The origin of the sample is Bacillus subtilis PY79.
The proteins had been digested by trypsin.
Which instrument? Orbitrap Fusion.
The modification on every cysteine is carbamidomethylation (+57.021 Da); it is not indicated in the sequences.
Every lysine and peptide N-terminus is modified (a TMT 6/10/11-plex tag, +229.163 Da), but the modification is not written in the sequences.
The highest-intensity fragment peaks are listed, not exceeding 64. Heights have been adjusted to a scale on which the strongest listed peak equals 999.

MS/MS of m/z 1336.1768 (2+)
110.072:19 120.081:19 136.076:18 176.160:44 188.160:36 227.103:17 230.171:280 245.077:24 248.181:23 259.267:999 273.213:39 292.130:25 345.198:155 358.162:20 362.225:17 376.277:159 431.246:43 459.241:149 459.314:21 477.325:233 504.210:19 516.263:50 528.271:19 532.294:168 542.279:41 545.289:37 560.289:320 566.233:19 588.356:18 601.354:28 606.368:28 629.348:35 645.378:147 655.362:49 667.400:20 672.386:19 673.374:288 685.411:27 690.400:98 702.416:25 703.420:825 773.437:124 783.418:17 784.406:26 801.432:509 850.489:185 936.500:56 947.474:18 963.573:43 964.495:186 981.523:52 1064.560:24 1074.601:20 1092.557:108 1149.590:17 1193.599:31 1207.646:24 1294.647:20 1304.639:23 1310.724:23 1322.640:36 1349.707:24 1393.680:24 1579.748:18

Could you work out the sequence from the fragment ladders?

Taking the precursor at m/z 1336.1768 with its charge of 2+, we get a neutral mass of 2670.339 Da.

y series, read from the C-terminus, starting from water plus a proton (19.018):
y1 376.277: +357.259 = K(+229.16)
y2 477.325: +101.048 = T
y3 606.368: +129.043 = E
y4 703.420: +97.052 = P
y5 850.489: +147.069 = F
y6 963.573: +113.084 = L/I
y8 1207.646: +244.073 = a gap consistent with D + E, or M(+15.99) + P
y10 1349.707: +142.061 = perhaps A + A
MH+ - last y ion: 1321.64 = an open gap

b ions, from the N-terminus, starting at a proton (1.007):
b1 345.198: +344.191 = D with the terminal +229.16
b2 459.241: +114.043 = N
b3 560.289: +101.048 = T
b4 673.374: +113.085 = L/I
b5 801.432: +128.058 = Q
b6 964.495: +163.063 = Y
b7 1092.557: +128.062 = Q
b8 1193.599: +101.042 = T
b9 1322.640: +129.041 = E
b10 1393.680: +71.040 = A
b 1579.748: +186.068 = a gap consistent with W, or A + D, or E + G

The complement of y 1207.646 lies 71.03 from b 1393.680: A
The complement of y 1207.646 lies 115.04 from b 1579.748: D
The complement of y 963.573 lies 129.03 from b 1579.748: E

Match = DNTLQYQTEAADELFPETK, mass (calc.) = 2670.343 Da. Caveat: nothing in these steps tells L from I.

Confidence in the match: 0.99
Peak identities:
376.277 y1
477.325 y2
606.368 y3
703.420 y4
850.489 y5
963.573 y6
1207.646 y8
1349.707 y10
345.198 b1
459.241 b2
560.289 b3
673.374 b4
801.432 b5
964.495 b6
1092.557 b7
1193.599 b8
1322.640 b9
1393.680 b10
1579.748 b12
459.314 y2-H2O
588.356 y3-H2O
685.411 y4-H2O
1074.601 y7-H2O
542.279 b3-H2O
655.362 b4-H2O
783.418 b5-H2O
784.406 b5-NH3
947.474 b6-NH3
1304.639 b9-H2O
431.246 a2
532.294 a3
645.378 a4
773.437 a5
936.500 a6
1064.560 a7
1294.647 a9
227.103 internal-PE
245.077 internal-DE
292.130 internal-QY
358.162 internal-DEL
120.081 imm(F)
136.076 imm(Y)
230.171 whole tag